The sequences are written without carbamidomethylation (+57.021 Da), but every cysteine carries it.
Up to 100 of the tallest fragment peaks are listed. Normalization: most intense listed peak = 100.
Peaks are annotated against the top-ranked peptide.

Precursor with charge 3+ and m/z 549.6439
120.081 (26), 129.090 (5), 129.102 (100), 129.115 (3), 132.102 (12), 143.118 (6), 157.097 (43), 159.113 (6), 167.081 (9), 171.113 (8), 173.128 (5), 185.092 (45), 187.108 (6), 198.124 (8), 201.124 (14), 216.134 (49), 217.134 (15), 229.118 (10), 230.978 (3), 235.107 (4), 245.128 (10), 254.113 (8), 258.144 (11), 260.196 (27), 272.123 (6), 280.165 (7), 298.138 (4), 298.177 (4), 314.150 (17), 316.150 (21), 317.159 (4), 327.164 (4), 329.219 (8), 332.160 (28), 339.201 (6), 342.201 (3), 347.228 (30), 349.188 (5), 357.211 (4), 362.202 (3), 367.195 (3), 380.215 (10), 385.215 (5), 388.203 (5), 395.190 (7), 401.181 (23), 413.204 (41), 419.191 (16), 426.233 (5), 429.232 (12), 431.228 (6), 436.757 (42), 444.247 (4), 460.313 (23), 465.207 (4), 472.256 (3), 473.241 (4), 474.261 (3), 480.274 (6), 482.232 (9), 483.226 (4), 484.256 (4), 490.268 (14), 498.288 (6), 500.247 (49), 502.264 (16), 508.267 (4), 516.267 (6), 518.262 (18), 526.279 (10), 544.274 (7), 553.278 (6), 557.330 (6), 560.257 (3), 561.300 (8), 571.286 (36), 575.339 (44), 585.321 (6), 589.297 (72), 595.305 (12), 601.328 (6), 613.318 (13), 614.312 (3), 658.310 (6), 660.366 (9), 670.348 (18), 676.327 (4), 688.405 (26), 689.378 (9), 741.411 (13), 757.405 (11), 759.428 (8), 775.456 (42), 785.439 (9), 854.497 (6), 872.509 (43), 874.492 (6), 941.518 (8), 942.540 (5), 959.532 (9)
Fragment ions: 132.10 is y1, 260.20 is y2, 347.23 is y3, 460.31 is y4, 575.34 is y5, 775.46 is y7, 872.51 is y8, 436.76 is y8++, 959.53 is y9, 480.27 is y9++, 185.09 is b2, 332.16 is b3, 419.19 is b4, 518.26 is b5, 589.30 is b6, 329.22 is y3-H2O, 557.33 is y5-H2O, 854.50 is y8-H2O, 167.08 is b2-H2O, 314.15 is b3-H2O, 401.18 is b4-H2O, 500.25 is b5-H2O, 571.29 is b6-H2O, 670.35 is b7-H2O, 157.10 is a2, 490.27 is a5, 561.30 is a6, 143.12 is internal VA-CO, 159.11 is internal SV-CO, 171.11 is internal VA, 173.13 is internal SL-CO, 187.11 is internal SV, 198.12 is internal SK-H2O, 201.12 is internal SL, 216.13 is internal SK, 217.13 is internal PF-CO, 229.12 is internal LD, 235.11 is internal FS, 245.13 is internal PF, 254.11 is internal SPS-H2O, 258.14 is internal SVA, 272.12 is internal SPS, 280.17 is internal PSL-H2O, 298.14 is internal SLD-H2O, 298.18 is internal PSL, 316.15 is internal SLD, 342.20 is internal LDL, 357.21 is internal SVAV, 413.20 is internal PSLD, 429.23 is internal SLDL, 431.23 is internal PFSV, 444.25 is internal DLSK, 502.26 is internal PFSVA, 613.32 is internal PSLDLS, 120.08 is imm. F
Top hit: SPFSVAVSPSLDLSKI
Match confidence: very likely, 90%
Other candidates: -
Modified residues: none
Formula: C75H123N17O24
Matched intensity: 73%
Protein: Filamin-A (FLNA, P21333)
Residues: 959-974
Species: Homo sapiens
Peptide ends: one end was not made by the enzyme

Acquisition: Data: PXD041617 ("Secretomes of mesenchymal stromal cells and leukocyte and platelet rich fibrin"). This one is from Homo sapiens. Recorded for this sample: material: L-PRF conditioned medium; extract: conditioned medium, 3 kDa ultrafiltration. The protease here was trypsin. Setup: LTQ Orbitrap Elite, HCD.